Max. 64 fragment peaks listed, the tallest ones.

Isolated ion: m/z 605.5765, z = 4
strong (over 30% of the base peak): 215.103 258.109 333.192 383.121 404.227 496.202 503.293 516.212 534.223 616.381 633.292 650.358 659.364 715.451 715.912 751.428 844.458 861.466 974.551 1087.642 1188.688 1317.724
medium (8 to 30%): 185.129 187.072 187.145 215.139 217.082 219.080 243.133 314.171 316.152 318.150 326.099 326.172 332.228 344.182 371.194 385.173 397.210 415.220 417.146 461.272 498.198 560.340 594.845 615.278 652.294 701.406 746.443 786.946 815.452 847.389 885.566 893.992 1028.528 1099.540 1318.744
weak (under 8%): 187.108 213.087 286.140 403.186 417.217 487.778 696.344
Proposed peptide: TDVSMVVDAAIETIIDSVVEGKK
ID confidence: high
Modified residues: none; Bond coverage: 18 of 22; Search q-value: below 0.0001
Matched peaks:
ion	m/z
int AI	185.129
int DA	187.072
int VS	187.108
int TI-CO	187.145
int DV	215.103
int TI	215.139
b2	217.082
int SM	219.080
int IE	243.133
int DAA	258.109
int VDA	286.140
int VVD	314.171
b3	316.152
int VSM	318.150
int IET-H2O	326.172
y3	332.228
int IET	344.182
int DAAI	371.194
b4-H2O	385.173
b4	403.186
int AIET	415.220
int VSMV	417.217
y4	461.272
y9++	487.778
b5-H2O	516.212
b5	534.223
y5	560.340
y11++	594.845
b6-H2O	615.278
b6	633.292
y12-H2O++	650.358
y12++	659.364
y13++	715.912
y7	746.443
y14++	751.428
y15++	786.946
y16++	844.458
b8	847.389
y8	861.466
y17++	893.992
y9	974.551
y10	1087.642
y11	1188.688
y12	1317.724

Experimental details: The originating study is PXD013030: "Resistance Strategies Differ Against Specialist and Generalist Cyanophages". Digest: trypsin. These are HCD spectra acquired on Q Exactive.